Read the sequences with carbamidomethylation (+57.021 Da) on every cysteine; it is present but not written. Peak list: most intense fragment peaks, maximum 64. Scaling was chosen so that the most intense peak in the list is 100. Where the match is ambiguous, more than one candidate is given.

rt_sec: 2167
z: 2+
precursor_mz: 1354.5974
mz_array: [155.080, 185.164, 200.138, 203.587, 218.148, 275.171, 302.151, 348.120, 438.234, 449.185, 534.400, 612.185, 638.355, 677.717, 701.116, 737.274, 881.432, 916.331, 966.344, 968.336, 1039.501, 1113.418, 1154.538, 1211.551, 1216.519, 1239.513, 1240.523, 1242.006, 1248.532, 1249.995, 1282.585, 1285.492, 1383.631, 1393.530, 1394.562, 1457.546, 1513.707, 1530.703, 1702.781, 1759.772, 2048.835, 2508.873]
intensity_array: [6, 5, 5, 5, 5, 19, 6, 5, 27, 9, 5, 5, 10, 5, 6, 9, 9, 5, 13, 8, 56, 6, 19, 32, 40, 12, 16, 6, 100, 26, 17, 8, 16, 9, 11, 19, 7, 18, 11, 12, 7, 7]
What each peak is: internal PG at 155.080, a2 at 185.164, y2-H2O at 200.138, y2 at 218.148, y3 at 275.171, internal PGF at 302.151, y4 at 438.234, internal PGFM(ox) at 449.185, y6 at 638.355, internal PGFM(ox)CQ at 737.274, y9 at 881.432, y11 at 1039.501, y12 at 1154.538, y13 at 1211.551, y25-CH4SO^2 at 1216.519, y25-H2O^2 at 1239.513, y25^2 at 1248.532, y14 at 1282.585, y15 at 1383.631, y16 at 1530.703, y19 at 1759.772
Peptide: VIPGFM(ox)CQGGDFTAGN(deam)GTGGESIYGAK (0.65); alternatively VIP(ox)GFMCQGGDFTAGN(deam)GTGGESIYGAK (0.30)
The peaks do not settle the modification site.
Neutral mass: 2707.180 Da

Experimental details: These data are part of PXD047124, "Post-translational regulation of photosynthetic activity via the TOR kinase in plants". The specimen is from Nicotiana benthamiana. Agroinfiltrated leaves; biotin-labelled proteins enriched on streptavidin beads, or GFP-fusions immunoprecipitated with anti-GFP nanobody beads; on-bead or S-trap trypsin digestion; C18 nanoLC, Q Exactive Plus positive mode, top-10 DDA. Sample details: material: leaf; treatment: biotin labelling; time: 30 min; extract: streptavidin enrichment of biotinylated proteins. Digestion protease: trypsin. Fragmentation used: HCD.